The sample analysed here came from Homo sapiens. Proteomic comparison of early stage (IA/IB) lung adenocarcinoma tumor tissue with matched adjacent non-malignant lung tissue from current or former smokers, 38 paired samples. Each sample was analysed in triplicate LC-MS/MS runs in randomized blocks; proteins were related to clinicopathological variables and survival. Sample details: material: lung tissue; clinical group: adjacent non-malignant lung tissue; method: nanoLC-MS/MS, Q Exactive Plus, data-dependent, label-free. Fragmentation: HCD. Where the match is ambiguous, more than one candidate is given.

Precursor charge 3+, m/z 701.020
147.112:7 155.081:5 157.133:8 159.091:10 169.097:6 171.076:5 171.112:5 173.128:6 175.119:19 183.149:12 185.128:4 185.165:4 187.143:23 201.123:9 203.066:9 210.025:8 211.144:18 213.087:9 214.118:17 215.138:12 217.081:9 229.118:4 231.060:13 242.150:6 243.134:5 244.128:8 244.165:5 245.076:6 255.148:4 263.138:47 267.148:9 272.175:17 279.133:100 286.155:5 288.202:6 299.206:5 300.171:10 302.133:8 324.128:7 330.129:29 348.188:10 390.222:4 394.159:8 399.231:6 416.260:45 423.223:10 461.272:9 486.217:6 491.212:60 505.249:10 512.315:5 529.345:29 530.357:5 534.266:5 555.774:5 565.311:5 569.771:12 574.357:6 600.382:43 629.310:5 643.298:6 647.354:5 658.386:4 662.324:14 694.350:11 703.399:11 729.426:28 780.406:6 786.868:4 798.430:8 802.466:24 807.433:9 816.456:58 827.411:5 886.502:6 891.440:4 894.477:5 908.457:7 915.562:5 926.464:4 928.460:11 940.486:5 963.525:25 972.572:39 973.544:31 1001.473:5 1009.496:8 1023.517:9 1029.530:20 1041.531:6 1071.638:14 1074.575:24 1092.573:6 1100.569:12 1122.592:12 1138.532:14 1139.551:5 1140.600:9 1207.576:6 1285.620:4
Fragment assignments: y1 +R 175.119 | y2 +L 288.202 | y4 +GA 416.260 | y5 +I 529.345 | y6 +A 600.382 | y7 +E 729.426 | y8 +S 816.456 | y9 +F 963.525 | y10 +E 1092.573 | y11 +D 1207.576 | b3 +DAH 324.128 | b5 +KL 565.311 | b6 +E 694.350 | b7 +I 807.433 | b8 +S 894.477 | b9 +D 1009.496 | b9(2+) 505.249 | b10 +E 1138.532 | b10(2+) 569.771 | b11 +F 1285.620 | b11(2+) 643.298 | b14(2+) +SEA 786.868 | y4-NH3 399.231 | y5-NH3 512.315 | AIG internal 242.150
Candidate: DAHKLEISDEFSEAIGALR
Assignment confidence: 99%
Elemental formula: C91H145N25O32
Calculated monoisotopic mass: 2100.0487 Da
Cleavages seen: 14 of 18
Protein match: EH domain-containing protein 2 (EHD2, Q9NZN4)
Order not fixed by the main ion series: D1-H3, K4-L5, G16-A17